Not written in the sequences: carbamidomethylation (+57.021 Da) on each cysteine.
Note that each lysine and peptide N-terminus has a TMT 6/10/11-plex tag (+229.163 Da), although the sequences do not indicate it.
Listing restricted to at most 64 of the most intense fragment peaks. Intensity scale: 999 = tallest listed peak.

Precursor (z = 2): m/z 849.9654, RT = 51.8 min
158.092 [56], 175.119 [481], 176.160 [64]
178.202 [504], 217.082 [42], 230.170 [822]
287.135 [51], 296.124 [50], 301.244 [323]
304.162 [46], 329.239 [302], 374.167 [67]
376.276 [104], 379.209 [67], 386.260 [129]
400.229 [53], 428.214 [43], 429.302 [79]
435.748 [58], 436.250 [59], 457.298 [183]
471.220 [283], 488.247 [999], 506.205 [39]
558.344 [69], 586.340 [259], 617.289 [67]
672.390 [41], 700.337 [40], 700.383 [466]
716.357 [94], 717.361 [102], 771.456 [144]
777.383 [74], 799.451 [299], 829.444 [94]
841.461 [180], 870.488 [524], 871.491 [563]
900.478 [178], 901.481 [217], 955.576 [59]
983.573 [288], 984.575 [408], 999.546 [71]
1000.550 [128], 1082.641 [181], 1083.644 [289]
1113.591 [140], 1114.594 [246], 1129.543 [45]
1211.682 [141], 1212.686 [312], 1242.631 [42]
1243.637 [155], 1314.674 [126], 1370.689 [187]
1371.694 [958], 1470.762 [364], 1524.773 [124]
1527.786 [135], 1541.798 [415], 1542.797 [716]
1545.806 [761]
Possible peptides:
  VGAENVAIVEPSER - 0.99
Calculated monoisotopic mass: 1697.9151 Da
Mass error: +0.7 ppm
Cleavages seen: 12 of 13
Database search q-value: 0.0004
Protein match: Sulfide:quinone oxidoreductase, mitochondrial (Sqor, Q9R112)
Precursor neutral mass: 1697.916 Da
What each peak is:
175.119  y1 +R
304.162  y2 +E
488.247  y4 +PS
617.289  y5 +E
716.357  y6 +V
829.444  y7 +I
900.478  y8 +A
999.546  y9 +V
1113.591  y10 +N
1242.631  y11 +E
1370.689  y13 +GA
329.239  b1 +V
386.260  b2 +G
457.298  b3 +A
586.340  b4 +E
700.383  b5 +N
799.451  b6 +V
870.488  b7 +A
983.573  b8 +I
1082.641  b9 +V
1211.682  b10 +E
158.092  y1-NH3
287.135  y2-NH3
374.167  y3-NH3
471.220  y4-NH3
301.244  a1
429.302  a3
558.344  a4
672.390  a5
771.456  a6
955.576  a8
217.082  int(SE)
230.170  intact tag
871.491  b7 iso1

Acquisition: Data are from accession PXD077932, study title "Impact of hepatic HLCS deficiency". Source species: Mus musculus. Sample conditions: run type: fraction series; material: liver; genotype: Hlcs floxed; time: 24 h fasted; tmt mix: eGFP-injected control and iCre-injected Hlcs liver knockout; fraction: 21. The protease used was trypsin. Which instrument and fragmentation? Orbitrap Fusion Lumos and HCD.